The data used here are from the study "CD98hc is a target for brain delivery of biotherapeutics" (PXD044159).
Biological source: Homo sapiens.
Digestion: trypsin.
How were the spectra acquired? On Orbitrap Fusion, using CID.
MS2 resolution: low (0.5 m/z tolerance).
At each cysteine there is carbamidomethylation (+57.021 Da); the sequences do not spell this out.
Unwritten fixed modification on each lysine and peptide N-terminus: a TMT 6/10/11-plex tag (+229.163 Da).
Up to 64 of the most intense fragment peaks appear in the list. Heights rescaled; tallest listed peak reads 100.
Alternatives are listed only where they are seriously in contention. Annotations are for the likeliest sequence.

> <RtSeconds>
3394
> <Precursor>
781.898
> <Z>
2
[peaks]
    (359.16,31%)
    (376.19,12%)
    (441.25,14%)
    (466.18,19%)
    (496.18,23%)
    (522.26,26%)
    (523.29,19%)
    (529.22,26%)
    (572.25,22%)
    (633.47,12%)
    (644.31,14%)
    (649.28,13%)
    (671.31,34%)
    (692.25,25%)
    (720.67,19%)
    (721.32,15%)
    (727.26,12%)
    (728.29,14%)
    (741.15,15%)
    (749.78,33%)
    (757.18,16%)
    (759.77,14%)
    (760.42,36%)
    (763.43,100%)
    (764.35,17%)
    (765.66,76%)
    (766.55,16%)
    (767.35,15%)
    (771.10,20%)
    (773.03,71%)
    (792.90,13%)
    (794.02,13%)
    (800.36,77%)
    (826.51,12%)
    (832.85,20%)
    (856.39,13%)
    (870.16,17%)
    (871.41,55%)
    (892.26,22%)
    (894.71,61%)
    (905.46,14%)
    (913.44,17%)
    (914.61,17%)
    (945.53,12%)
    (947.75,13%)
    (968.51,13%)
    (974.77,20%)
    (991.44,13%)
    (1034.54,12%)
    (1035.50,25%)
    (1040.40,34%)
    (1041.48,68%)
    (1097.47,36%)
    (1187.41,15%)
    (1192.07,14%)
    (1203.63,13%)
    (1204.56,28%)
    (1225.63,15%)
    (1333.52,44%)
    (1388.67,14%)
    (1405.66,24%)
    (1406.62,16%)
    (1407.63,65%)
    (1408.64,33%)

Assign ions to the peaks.
441.25 -> b2, 466.18 -> y3, 496.18 -> y8++, 572.25 -> b3, 671.31 -> b4, 692.25 -> y5, 763.43 -> y6, 764.35 -> y6 iso1, 773.03 -> precursor-H2O++, 800.36 -> b5, 871.41 -> b6, 892.26 -> y7, 968.51 -> b7, 991.44 -> y8, 1097.47 -> b8, 1225.63 -> b9, 1388.67 -> b10

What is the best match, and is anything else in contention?
PNMVEAPEQYR, very strong

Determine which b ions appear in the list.
b2, b3, b4, b5, b6, b7, b8, b9 and b10.